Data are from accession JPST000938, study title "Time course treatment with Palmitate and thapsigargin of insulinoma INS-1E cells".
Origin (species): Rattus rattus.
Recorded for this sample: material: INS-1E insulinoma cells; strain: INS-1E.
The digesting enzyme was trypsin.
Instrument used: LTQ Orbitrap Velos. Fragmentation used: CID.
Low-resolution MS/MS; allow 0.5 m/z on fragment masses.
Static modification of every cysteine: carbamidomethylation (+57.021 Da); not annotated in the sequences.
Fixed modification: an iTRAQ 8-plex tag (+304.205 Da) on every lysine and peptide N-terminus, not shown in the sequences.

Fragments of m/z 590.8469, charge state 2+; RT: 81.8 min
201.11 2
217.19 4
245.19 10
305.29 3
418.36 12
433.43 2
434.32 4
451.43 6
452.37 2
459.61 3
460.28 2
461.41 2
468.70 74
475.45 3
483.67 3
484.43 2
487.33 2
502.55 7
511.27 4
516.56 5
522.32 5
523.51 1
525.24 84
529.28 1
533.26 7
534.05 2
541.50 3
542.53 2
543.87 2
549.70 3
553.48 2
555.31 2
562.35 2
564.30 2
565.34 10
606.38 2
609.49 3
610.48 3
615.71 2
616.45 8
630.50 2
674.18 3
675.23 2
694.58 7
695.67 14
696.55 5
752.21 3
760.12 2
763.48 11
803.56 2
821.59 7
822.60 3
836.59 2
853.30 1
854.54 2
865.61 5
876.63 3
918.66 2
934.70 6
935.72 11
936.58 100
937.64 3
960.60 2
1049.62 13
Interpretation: LFEGNALL [very strong, 99%]
PTMs: only the fixed ones; Monoisotopic mass: 1179.6806 Da; Precursor error: -1.2 ppm; Bond coverage: 6 of 7; Precursor neutral mass: 1179.679 Da; Residues the ladder does not order: G4-N5
Ion assignments:
y2+	245.19
b1+	418.36
y5+	487.33
b2+	565.34
y6+	616.45
b3+	694.58
y7+	763.48
b5+	865.61
b6+	936.58
b6+ iso1	937.64
b7+	1049.62